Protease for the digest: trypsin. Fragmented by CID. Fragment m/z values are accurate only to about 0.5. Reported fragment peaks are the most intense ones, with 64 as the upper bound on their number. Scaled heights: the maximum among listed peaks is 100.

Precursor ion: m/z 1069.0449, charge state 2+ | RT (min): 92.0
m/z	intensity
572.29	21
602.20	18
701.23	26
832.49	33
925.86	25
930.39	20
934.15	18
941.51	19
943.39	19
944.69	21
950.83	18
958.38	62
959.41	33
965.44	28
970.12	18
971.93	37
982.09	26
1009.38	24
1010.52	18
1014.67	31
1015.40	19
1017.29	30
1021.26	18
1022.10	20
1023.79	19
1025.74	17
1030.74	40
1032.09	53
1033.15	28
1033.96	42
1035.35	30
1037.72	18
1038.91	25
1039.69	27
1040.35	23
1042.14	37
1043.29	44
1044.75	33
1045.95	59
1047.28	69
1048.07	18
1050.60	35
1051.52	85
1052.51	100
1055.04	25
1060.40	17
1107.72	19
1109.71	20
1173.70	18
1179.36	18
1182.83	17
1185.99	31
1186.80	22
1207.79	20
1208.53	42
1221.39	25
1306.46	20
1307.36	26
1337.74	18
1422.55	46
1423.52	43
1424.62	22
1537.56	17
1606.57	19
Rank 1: SSLGWAIDSDFGSLEALIQK 0.99
Modified residues: none
Theoretical neutral mass: 2136.0739 Da
Precursor mass error: +0.6 ppm
Cleavages seen: 10 of 19
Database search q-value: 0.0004
Measured neutral mass: 2136.075 Da
Labelled peaks:
* 572.29 = y5+
* 602.20 = b6+
* 701.23 = y6+
* 958.38 = y9+
* 959.41 = y9+ iso1
* 982.09 = y18++
* 1025.74 = y19++
* 1032.09 = b10+
* 1033.15 = b10+ iso1
* 1179.36 = b11+
* 1307.36 = y12+
* 1422.55 = y13+
* 1423.52 = y13+ iso1
* 1606.57 = y15+